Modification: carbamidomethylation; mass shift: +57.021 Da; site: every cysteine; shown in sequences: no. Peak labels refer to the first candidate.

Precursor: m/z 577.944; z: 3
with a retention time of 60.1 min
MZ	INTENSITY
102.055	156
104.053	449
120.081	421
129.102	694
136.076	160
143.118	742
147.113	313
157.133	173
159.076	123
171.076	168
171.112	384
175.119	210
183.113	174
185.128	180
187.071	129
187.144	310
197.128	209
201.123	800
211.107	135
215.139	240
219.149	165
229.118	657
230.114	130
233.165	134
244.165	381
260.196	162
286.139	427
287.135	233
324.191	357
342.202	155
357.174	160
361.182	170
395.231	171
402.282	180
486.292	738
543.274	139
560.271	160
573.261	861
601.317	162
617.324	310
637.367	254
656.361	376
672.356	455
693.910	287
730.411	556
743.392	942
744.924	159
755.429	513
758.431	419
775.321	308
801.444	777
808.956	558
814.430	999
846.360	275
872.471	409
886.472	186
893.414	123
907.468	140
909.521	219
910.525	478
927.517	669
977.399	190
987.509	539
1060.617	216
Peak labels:
y1 +R	175.119
y3 +AD	361.182
y5 +PD	573.261
y5(2+)	287.135
y7 +SD	775.321
y8 +A	846.360
y9 +M	977.399
b5	543.274
b6 +I	656.361
b7 +V	755.429
b8 +M	886.472
immonium M	104.053
Peptide matches: {"KIDADIVMASDPDADR": "99%"}
Mods: none
Intensity explained: 18%
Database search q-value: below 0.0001
Neutral mass: 1730.810 Da
Stretches of unproven order: K1-D5, S10-D11, P12-D13, A14-D15
Probably co-isolated: EVLAAADPELK, 2+, precursor 578.32. Ions: y1 147.113, b2 229.118, y2 260.196, b3 342.202, y4 486.292, y5 601.317, y6 672.356, y7 743.392, y8 814.430, y9 927.517

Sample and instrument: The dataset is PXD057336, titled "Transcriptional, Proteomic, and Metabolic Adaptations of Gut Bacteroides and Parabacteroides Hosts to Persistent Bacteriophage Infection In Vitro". Peptides were generated by digestion with trypsin. Precursors were fragmented using HCD; instrument: Orbitrap Exploris 480.